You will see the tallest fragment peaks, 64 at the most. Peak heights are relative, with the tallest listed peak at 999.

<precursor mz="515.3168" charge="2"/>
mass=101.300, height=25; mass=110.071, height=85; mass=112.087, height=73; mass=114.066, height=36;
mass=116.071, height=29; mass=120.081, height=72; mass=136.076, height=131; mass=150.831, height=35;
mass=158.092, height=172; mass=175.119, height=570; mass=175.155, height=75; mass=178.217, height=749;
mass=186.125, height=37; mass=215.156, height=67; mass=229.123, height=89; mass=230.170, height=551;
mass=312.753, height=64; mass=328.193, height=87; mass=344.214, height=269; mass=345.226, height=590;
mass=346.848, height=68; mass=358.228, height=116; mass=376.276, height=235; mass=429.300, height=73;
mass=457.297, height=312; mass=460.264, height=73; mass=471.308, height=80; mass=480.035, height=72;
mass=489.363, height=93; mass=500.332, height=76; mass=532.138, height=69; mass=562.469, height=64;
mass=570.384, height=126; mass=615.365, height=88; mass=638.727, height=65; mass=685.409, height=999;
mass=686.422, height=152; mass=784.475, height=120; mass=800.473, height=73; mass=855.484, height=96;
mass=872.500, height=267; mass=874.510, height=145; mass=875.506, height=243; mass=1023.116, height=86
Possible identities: {"[TMT6plex]-NILDVAR": 0.50, "[TMT6plex]-NLLDVAR": 0.50}
Mass alone cannot separate the I and L versions.
Observed mass: 1028.619 Da
Fragment ions for the first candidate: 112.087 (immonium R-NH3) | 158.092 (y1-NH3) | 175.119 (y1) | 230.170 (cleaved tag) | 328.193 (y3-NH3) | 344.214 (b1) | 345.226 (y3) | 429.300 (a2) | 457.297 (b2) | 570.384 (b3) | 685.409 (b4) | 686.422 (y6) | 784.475 (b5)

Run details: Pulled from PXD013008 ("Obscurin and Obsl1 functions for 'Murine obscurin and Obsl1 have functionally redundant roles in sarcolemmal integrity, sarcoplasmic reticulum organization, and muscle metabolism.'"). Source species: Mus musculus. The sample was digested using trypsin. For these measurements the instrument was LTQ Orbitrap Elite and fragmentation was done by HCD.